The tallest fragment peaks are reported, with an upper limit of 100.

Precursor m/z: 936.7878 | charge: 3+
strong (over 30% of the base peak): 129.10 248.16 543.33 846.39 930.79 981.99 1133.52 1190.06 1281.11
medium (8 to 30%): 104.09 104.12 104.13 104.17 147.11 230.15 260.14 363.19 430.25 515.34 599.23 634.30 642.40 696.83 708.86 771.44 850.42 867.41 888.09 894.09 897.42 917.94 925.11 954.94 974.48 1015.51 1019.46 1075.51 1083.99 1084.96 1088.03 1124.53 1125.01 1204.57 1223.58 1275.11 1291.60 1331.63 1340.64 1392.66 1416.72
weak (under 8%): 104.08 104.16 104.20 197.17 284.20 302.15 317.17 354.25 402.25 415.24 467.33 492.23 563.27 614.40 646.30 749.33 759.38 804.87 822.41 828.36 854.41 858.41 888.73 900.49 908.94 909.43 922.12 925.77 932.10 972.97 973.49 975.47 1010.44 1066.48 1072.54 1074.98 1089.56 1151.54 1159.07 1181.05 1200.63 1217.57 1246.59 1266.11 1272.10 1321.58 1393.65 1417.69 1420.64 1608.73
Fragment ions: 147.11 (y1 +K) | 248.16 (y2 +T) | 363.19 (y3 +D) | 492.23 (y4 +E) | 563.27 (y5 +A) | 634.30 (y6 +A) | 749.33 (y7 +D) | 846.39 (y8 +P) | 974.48 (y9 +K) | 1204.57 (y11 +ET) | 1291.60 (y12 +S) | 646.30 (y12++) | 1392.66 (y13 +T) | 696.83 (y13++) | 1608.73 (y15 +TD) | 804.87 (y15++) | 897.42 (y17++ +GK) | 954.94 (y18++ +D) | 1019.46 (y19++ +E) | 1083.99 (y20++ +E) | 1133.52 (y21++ +V) | 1190.06 (y22++ +I) | 1246.59 (y23++ +L) | 1275.11 (y24++ +G) | 850.42 (y24+++) | 1340.64 (y25++ +M) | 894.09 (y25+++) | 260.14 (b2 +KM) | 317.17 (b3 +G) | 430.25 (b4 +L) | 543.33 (b5 +I) | 642.40 (b6 +V) | 771.44 (b7 +E) | 900.49 (b8 +E) | 1015.51 (b9 +D) | 1072.54 (b10 +G) | 1200.63 (b11 +K) | 1416.72 (b13 +TD) | 708.86 (b13++) | 759.38 (b14++ +T) | 867.41 (b16++ +SE) | 917.94 (b17++ +T) | 981.99 (b18++ +K) | 1088.03 (b20++ +PD) | 1159.07 (b22++ +AA) | 1223.58 (b23++ +E) | 1281.11 (b24++ +D) | 1331.63 (b25++ +T) | 129.10 (y1-H2O) | 230.15 (y2-H2O) | 1074.98 (y20-H2O++) | 1125.01 (y21-NH3++) | 1181.05 (y22-H2O++) | 1266.11 (y24-H2O++) | 858.41 (b16-H2O++) | 908.94 (b17-H2O++) | 909.43 (b17-NH3++) | 1272.10 (b24-H2O++) | 402.25 (a4) | 515.34 (a5) | 614.40 (a6) | 930.79 (precursor-H2O+++) | 284.20 (internal GLI) | 302.15 (internal MGL) | 415.24 (internal MGLI) | 599.23 (internal PDAAED)
Best candidate: KMGLIVEEDGKTDTSETKPDAAEDTK
Confidence in the match: almost certain
Mods: none; Formula: C116H194N30O48S; Error: +1.2 ppm; Share of listed intensity explained: 81%; Bonds covered: 24 of 25; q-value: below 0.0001; From protein: CBS domain containing protein (Celly_1565, F0R9Q7); Position in protein: 362-387; Observed mass: 2807.342 Da; Stretches of unproven order: T12-D13

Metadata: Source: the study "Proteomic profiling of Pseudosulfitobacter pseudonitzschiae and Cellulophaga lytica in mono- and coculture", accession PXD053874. Species listed for the study: Cellulophaga lytica and Pseudosulfitobacter pseudonitzschiae. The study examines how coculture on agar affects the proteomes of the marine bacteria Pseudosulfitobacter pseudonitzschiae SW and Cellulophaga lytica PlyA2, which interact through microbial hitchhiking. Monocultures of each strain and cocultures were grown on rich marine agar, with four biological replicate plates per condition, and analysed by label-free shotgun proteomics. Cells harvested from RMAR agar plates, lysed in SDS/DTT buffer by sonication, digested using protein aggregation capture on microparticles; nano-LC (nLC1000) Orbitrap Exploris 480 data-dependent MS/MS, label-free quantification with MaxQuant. Enzyme: trypsin. The fragmentation method was HCD, and the measurements were made on Orbitrap Exploris 480.